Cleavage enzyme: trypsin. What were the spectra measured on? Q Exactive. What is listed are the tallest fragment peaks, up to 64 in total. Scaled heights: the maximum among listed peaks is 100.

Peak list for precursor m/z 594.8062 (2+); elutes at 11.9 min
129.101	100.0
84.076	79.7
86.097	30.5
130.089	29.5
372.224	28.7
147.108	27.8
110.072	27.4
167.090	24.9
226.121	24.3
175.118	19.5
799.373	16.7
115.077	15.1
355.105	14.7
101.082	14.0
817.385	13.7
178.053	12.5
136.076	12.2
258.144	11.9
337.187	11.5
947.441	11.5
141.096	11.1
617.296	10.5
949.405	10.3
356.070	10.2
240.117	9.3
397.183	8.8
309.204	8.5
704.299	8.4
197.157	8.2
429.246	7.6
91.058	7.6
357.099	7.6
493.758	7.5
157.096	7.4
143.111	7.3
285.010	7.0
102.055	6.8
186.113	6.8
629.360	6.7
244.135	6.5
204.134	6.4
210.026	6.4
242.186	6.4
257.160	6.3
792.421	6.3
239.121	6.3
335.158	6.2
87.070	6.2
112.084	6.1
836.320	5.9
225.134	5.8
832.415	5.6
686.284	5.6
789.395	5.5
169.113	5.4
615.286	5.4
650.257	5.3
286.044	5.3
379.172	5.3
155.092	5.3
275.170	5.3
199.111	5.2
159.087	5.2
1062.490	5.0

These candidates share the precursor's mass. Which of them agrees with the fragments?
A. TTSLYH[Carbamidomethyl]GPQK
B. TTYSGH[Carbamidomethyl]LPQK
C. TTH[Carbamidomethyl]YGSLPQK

The peptide is TTH[Carbamidomethyl]YGSLPQK (C). Ion types: b and y; matched: 5 for A, 5 for B and 8 for C.

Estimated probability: 0.85
Identified fragments:
y2: 275.170
y3: 372.224
y6: 629.360
y7: 792.421
y8^2: 493.758
b3: 397.183
b6: 704.299
b7: 817.385
y1-H2O: 129.101
y1-NH3: 130.089
y2-H2O: 257.160
y2-NH3: 258.144
b3-H2O: 379.172
b6-H2O: 686.284
b7-H2O: 799.373
Imm-L/I: 86.097
Imm-H: 110.072
Imm-Y: 136.076